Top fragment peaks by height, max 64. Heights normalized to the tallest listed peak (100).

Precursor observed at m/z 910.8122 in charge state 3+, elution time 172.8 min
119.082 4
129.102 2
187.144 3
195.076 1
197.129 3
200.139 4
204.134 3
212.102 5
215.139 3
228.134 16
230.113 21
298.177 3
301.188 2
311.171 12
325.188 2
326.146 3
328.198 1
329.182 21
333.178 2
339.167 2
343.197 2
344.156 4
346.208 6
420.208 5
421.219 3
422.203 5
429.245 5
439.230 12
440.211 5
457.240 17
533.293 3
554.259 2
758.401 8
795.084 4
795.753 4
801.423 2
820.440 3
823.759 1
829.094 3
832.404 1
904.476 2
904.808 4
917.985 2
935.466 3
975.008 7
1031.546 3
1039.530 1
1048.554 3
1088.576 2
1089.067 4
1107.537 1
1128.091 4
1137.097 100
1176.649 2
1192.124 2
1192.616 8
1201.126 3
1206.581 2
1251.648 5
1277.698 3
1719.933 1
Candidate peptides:
#1 GGITQPNINDSLEITKLDSSIISEGK selected as M+1, strong
Modifications: none
Chemical formula: C116H197N31O44
Calculated mass: 2728.4131 Da
Share of listed intensity explained: 83%
Taxon: Homo sapiens
Order not shown by the fragments: G1-I3, S11-I14, S19-I21, G25-K26
Peaks accounted for: y_2 = 204.134, y_3 = 333.178, y_4 = 420.208, y_5 = 533.293, y_8 = 820.440, y_9 = 935.466, y_10 = 1048.554, y_11 = 1176.649, y_12 = 1277.698, y_16 = 1719.933, y_17 2+ = 917.985, y_18 2+ = 975.008, y_19 2+ = 1031.546, y_20 2+ = 1088.576, y_21 2+ = 1137.097, y_22 2+ = 1201.126, y_23 2+ = 1251.648, b_3 = 228.134, b_4 = 329.182, b_5 = 457.240, y_1-H2O = 129.102, y_21-H2O 2+ = 1128.091, y_22-H2O 2+ = 1192.124, b_4-H2O = 311.171, b_5-H2O = 439.230, b_5-NH3 = 440.211, a_3 = 200.139, a_4 = 301.188, a_5 = 429.245, p-H2O 3+ = 904.476, p-NH3 3+ = 904.808, IT-CO internal = 187.144, IT-H2O internal = 197.129, PN internal = 212.102, IT internal = 215.139, TQ internal = 230.113, PNI internal = 325.188, ITQ internal = 343.197, PNIND internal = 554.259, y_22-H2O 2+ isotope = 1192.616

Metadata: Organism of origin: Homo sapiens. Recorded for this sample: material: cells; strain: 143B.TK- and its rho0 derivative (mixed); method: SILAC labelling, Q Exactive; silac mix: rho0 cells versus parental 143B.TK- cells. Protein cleavage by trypsin. Precursors were fragmented using HCD.